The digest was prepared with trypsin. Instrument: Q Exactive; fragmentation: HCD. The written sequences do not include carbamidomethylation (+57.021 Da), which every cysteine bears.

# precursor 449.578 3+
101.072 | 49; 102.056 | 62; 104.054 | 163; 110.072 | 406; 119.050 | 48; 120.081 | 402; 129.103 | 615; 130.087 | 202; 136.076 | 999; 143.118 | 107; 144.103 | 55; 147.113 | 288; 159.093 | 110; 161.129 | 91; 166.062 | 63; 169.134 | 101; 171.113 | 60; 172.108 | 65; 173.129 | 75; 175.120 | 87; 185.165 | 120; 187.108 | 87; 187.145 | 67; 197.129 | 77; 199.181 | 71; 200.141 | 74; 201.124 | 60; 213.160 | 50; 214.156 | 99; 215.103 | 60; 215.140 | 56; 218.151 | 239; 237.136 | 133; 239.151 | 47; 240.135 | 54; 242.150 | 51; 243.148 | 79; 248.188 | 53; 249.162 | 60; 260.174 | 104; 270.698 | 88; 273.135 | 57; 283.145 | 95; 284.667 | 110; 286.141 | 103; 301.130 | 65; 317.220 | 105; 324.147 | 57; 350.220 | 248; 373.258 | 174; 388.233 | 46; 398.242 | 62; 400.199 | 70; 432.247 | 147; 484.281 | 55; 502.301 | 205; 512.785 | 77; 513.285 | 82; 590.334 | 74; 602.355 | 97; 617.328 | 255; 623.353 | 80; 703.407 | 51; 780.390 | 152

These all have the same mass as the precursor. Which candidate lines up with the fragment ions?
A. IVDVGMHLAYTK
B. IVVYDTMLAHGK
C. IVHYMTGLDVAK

The answer is C. Per candidate, the matched b and y ions number 4 for A, 3 for B and 10 for C.

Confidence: 0.99
Fragment assignments: 147.113 y1; 218.151 y2; 317.220 y3; 432.247 y4; 602.355 y6; 703.407 y7; 617.328 y11(2+); 213.160 b2; 350.220 b3; 513.285 b4; 129.103 y1-18; 130.087 y1-17; 200.141 y2-18; 201.124 y2-17; 185.165 a2; 143.118 GL-28 internal; 171.113 GL internal; 187.108 DV-28 internal; 215.103 DV internal; 237.136 VH internal; 273.135 HY-28 internal; 286.141 GLD internal; 301.130 HY internal; 400.199 VHY internal; 104.054 M immonium; 110.072 H immonium; 136.076 Y immonium